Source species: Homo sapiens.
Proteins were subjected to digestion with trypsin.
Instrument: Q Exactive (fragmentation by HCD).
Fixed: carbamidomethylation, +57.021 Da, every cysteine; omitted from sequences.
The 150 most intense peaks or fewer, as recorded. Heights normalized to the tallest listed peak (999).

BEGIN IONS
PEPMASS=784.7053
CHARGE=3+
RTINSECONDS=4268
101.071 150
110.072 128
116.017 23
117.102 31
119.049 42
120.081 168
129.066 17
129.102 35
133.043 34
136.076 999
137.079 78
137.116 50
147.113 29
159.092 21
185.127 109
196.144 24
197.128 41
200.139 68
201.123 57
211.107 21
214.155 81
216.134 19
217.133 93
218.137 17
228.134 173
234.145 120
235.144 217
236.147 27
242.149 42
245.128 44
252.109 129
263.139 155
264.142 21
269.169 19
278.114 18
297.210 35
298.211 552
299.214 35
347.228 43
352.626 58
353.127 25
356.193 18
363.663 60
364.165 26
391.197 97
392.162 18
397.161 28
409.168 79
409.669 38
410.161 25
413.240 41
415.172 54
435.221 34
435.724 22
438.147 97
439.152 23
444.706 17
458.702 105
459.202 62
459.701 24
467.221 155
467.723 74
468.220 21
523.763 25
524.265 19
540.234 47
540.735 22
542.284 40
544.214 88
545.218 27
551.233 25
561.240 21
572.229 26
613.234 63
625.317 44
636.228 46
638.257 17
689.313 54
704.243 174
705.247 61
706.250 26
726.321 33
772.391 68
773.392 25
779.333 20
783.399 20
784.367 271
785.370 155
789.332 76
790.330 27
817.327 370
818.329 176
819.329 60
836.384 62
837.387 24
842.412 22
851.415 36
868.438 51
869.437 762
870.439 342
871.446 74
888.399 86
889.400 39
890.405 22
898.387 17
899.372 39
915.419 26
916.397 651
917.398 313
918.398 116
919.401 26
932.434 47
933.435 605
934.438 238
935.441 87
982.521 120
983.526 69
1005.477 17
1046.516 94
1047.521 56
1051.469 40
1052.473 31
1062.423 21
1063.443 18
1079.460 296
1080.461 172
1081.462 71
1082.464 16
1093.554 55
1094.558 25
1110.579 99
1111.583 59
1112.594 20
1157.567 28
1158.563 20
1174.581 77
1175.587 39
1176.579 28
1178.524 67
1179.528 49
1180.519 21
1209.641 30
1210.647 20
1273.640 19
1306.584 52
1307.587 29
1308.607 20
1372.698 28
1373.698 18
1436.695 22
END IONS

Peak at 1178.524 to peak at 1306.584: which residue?
The separation is 128.060, consistent with glutamine (Q) at residue mass 128.059.

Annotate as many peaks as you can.
y1 +R(+10) (185.13), y2 +L (298.21), y3 +D (413.24), y4 +E (542.28), y5 +M(ox) (689.31), y6 +F (836.38), y7 +P (933.44), y7 2+ (467.22), y8 +L (1046.52), y8 2+ (523.76), y9 +Q (1174.58), y10 +V (1273.64), b2 +HN (252.11), b3 +Y (415.17), b4 +E (544.21), b5 +C (704.24), b5 2+ (352.63), b6 +L (817.33), b6 2+ (409.17), b7 +V (916.40), b7 2+ (458.70), b8 +Y (1079.46), b8 2+ (540.23), b9 +V (1178.52), b10 +Q (1306.58), y4-H2O (524.27), y5-CH4SO (625.32), y7-CH4SO (869.44), y7-H2O (915.42), y7-CH4SO 2+ (435.22), y8-CH4SO (982.52), y9-CH4SO (1110.58), y10-CH4SO (1209.64), b3-H2O (397.16), b7-H2O (898.39), b7-NH3 (899.37), b8-NH3 (1062.42), a6 (789.33), a7 (888.40), a8 (1051.47), internal-VQ-CO (200.14), internal-QL-CO (214.16), internal-PF-CO (217.13), internal-VQ (228.13), internal-VY-CO (235.14), internal-QL (242.15), internal-PF (245.13), internal-VY (263.14), internal-NY (278.11), internal-YVQ (391.20), internal-PFM(ox) (392.16), internal-PFM(ox)ED (636.23), imm. Q (101.07), imm. H (110.07), imm. F (120.08), imm. C(cam) (133.04), imm. Y (136.08), imm. Y isotope (137.08), internal-PF-CO isotope (218.14), internal-VY-CO isotope (236.15), internal-VY isotope (264.14), y2 isotope (299.21), b5 2+ isotope (353.13), b6 2+ isotope (409.67), y7-CH4SO 2+ isotope (435.72), b7 2+ isotope (459.20), b7 2+ 2nd isotope (459.70), y7 2+ isotope (467.72), y7 2+ 2nd isotope (468.22), b8 2+ isotope (540.74), b4 isotope (545.22), b5 isotope (705.25), b5 2nd isotope (706.25), a6 isotope (790.33), b6 isotope (818.33), b6 2nd isotope (819.33), y6 isotope (837.39), y7-CH4SO isotope (870.44), y7-CH4SO 2nd isotope (871.45), a7 isotope (889.40), a7 2nd isotope (890.41), b7 isotope (917.40), b7 2nd isotope (918.40), b7 3rd isotope (919.40), y7 isotope (934.44), y7 2nd isotope (935.44), y8-CH4SO isotope (983.53), y8 isotope (1047.52), a8 isotope (1052.47), b8 isotope (1080.46), b8 2nd isotope (1081.46), b8 3rd isotope (1082.46), y9-CH4SO isotope (1111.58), y9-CH4SO 2nd isotope (1112.59), y9 isotope (1175.59), b9 isotope (1179.53), y10-CH4SO isotope (1210.65), b10 isotope (1307.59)

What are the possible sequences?
HNYECLVYVQLPFM(ox)EDLR(+10)
How sure: 0.99

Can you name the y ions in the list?
y1, y2, y3, y4, y5, y6, y7, y8, y9 and y10.

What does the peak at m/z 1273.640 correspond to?
m/z 1273.640 is labelled y10, which refers to the last 10 residues (VQLPFMEDLR), charge 1+.